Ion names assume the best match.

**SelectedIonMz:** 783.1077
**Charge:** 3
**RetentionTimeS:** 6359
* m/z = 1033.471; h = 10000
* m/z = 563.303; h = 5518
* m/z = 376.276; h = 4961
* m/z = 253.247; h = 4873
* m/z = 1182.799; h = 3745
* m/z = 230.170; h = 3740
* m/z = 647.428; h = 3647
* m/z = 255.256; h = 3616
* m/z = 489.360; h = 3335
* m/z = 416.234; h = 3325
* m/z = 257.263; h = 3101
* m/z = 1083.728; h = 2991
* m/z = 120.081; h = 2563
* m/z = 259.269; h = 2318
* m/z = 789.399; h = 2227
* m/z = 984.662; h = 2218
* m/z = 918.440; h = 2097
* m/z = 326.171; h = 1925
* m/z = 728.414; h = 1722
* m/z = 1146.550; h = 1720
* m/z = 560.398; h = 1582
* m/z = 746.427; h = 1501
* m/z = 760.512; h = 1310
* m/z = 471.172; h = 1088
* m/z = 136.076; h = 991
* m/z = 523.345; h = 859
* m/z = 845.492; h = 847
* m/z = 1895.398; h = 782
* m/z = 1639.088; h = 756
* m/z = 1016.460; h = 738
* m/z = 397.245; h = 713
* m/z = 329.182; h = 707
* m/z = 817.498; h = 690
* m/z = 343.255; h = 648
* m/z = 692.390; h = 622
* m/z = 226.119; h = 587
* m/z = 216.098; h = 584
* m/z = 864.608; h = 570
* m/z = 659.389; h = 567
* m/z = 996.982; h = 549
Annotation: 376.276 y1, 489.360 y2, 560.398 y3, 647.428 y4, 760.512 y5, 416.234 b2, 563.303 b3, 789.399 b5, 918.440 b6, 1033.471 b7, 1146.550 b8, 216.098 internal TN, 329.182 internal LTN, 471.172 internal PEED, 120.081 Imm-F, 230.170 intact tag
Top hit: (tmt)-ADFPEEDLLTNLLSAIK(tmt)
Posterior probability: 99%
PTMs: a TMT 6/10/11-plex tag on the N-terminus and a TMT 6/10/11-plex tag on K17 | Molecular formula: C101[13C]8H177N21[15N]2O33 | Theoretical neutral mass: 2346.3088 Da | Share of listed intensity explained: 56% | Bonds covered: 11 of 16 | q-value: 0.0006 | Taxon: Pisum sativum | Stretches of unproven order: A1-D2, P4-E5, L9-L12

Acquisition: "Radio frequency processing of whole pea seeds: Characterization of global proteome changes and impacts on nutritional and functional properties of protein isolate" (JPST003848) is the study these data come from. Species: Lathyrus oleraceus subsp. oleraceus. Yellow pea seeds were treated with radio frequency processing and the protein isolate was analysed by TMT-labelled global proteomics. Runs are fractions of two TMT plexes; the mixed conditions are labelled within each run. The sample: material: seed protein isolate. Digestion of the proteins employed trypsin. Instrument for these spectra: Q Exactive.